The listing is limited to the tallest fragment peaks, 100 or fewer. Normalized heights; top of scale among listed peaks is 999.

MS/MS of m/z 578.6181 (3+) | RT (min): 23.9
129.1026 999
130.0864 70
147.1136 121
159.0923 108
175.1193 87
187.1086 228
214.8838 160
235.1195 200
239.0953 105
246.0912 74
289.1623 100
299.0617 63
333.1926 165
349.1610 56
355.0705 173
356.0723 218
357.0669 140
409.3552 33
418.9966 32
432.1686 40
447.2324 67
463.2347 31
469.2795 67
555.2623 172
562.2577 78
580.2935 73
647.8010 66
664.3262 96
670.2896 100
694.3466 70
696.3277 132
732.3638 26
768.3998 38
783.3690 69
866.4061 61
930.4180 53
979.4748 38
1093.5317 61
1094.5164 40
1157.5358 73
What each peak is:
- y1, 175.1193
- y2, 289.1623
- y4, 555.2623
- y5, 670.2896
- y6, 783.3690
- y7, 930.4180
- y9, 1157.5358
- y10++, 647.8010
- y11++, 696.3277
- y7-CH4SO, 866.4061
- y9-CH4SO, 1093.5317
- y11-CH4SO++, 664.3262
- a2, 187.1086
- internal-PHN, 349.1610
Possible identities:
- DVKPHNIM[Oxidation]IDHENR: 99%
Precursor mass error: +0.6 ppm; Matched intensity: 30%; Backbone bonds with an ion: 9 of 13; Order not fixed by the main ion series: D1-K3, N6-I7, H11-E12

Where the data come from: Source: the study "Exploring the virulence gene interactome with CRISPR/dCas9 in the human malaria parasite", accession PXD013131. The sample comes from Plasmodium falciparum 3D7. Conditions of this sample: strain: 3D7. Proteins were proteolysed with trypsin. Acquired on Q Exactive HF-X with HCD.